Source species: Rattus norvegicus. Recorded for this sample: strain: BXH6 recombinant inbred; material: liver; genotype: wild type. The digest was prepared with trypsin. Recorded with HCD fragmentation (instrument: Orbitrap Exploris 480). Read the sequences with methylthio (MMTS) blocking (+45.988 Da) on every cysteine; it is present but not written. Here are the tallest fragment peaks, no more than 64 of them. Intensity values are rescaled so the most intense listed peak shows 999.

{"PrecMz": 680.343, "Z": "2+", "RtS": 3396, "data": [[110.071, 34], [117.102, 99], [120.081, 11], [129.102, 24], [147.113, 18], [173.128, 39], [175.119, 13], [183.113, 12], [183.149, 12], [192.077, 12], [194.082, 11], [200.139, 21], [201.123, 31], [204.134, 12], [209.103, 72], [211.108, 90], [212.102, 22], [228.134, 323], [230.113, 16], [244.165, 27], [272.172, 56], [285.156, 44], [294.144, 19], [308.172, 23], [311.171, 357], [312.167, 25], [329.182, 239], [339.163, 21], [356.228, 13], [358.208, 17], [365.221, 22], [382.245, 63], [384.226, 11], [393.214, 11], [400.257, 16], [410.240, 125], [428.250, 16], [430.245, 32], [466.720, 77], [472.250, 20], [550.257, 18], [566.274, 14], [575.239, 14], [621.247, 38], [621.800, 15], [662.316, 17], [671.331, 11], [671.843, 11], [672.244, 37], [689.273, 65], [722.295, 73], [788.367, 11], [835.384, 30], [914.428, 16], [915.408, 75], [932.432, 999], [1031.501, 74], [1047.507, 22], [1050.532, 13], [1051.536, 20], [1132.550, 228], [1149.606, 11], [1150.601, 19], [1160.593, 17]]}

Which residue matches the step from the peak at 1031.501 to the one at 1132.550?
The difference is 101.049, which corresponds to threonine (T), residue mass 101.048.

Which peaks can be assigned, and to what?
y1 +K (147.113) | y2 +P (244.165) | y3 +N (358.208) | y4 +N (472.250) | y5 +C (621.247) | y6 +T (722.295) | y7 +L (835.384) | y8 +P (932.432) | y8++ (466.720) | y9 +V (1031.501) | y10 +T (1132.550) | b2 +VQ (228.134) | b3 +T (329.182) | b4 +V (428.250) | y1-H2O (129.102) | y8-H2O (914.428) | y8-NH3 (915.408) | y11-H2O++ (621.800) | b2-NH3 (211.108) | b3-H2O (311.171) | b4-H2O (410.240) | a2 (200.139) | a4 (400.257) | precursor-H2O++ (671.331) | int TV-CO (173.128) | int TV-H2O (183.113) | int TV (201.123) | int NP (212.102) | int QT (230.113) | int PLTCNN (689.273)

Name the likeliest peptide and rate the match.
VQTVPLTCNNPK (prob. 0.99)

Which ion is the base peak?
Ion: y8. m/z: 932.432. Corresponds to the last 8 residues (PLTCNNPK), charge 1+.